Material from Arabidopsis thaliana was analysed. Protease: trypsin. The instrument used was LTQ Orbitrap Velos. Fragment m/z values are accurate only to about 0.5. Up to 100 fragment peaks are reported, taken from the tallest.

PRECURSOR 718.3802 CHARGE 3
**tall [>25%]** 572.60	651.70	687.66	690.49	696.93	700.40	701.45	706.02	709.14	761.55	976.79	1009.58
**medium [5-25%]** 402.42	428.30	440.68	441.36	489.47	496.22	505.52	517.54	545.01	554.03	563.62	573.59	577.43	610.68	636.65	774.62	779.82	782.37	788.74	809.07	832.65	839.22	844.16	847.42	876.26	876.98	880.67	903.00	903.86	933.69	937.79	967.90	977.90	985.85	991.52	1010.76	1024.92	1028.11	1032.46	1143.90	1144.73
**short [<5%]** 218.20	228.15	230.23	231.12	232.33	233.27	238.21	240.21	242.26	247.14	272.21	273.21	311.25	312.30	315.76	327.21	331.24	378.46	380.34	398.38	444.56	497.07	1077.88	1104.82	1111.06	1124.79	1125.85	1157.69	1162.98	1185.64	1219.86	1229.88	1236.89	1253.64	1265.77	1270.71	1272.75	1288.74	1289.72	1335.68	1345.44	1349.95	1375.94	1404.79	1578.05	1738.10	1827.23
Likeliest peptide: NVDHSAIGSQ(+0.98)PLTAALPVYAK
Match probability: 0.60
Alternatives: N(+0.98)VDHSAIGSQPLTAALPVYAK 0.10
Localization is not certain.
Observed mass: 2152.119 Da
Peak identities (first sequence): y2 at 218.20 | y5 at 577.43 | y6 at 690.49 | y7 at 761.55 | y8 at 832.65 | y9 at 933.69 | y11 at 1143.90 | y11^2+ at 572.60 | y12 at 1272.75 | y14^2+ at 709.14 | b9^2+ at 441.36 | b12^2+ at 610.68 | b14^2+ at 696.93 | y11-H2O^2+ at 563.62 | b3-H2O at 311.25 | y11 13C at 1144.73